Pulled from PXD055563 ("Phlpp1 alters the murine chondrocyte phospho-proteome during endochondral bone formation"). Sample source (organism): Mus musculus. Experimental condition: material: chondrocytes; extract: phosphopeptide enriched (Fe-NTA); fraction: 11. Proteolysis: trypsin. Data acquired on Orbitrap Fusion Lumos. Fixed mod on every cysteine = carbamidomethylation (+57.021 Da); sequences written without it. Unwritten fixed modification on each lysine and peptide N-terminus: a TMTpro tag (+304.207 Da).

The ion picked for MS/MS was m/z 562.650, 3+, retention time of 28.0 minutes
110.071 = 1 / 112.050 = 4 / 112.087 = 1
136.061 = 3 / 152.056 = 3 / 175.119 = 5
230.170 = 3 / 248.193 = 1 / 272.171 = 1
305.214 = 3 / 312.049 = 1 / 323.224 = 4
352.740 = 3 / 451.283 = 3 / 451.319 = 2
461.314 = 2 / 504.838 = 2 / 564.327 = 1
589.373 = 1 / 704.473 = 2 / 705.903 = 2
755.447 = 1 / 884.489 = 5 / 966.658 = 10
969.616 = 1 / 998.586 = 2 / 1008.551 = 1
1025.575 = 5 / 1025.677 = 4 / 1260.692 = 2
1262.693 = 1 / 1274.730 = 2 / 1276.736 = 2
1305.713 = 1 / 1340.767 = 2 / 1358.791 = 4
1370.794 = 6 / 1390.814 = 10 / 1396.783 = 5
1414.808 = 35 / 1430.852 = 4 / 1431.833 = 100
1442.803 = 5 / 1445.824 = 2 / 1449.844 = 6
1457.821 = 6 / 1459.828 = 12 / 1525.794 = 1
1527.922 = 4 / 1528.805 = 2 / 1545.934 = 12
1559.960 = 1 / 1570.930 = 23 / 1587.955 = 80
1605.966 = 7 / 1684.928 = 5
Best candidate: RQPS[Phospho]EPKR (confidence 90%)
Mods: phosphorylation on S4; Formula: C57[13C]14H123N18[15N]4O22P; Theoretical neutral mass: 1684.9271 Da; Explained intensity: 6%; Stretches of unproven order: P3-E5, P6-K7
Fragment annotation:
112.087	imm. R-NH3
175.119	y1
305.214	cleaved tag
352.740	y3²⁺
461.314	b1
564.327	y7-H3PO4²⁺
589.373	b2
704.473	y3
755.447	b4-H3PO4
884.489	b5-H3PO4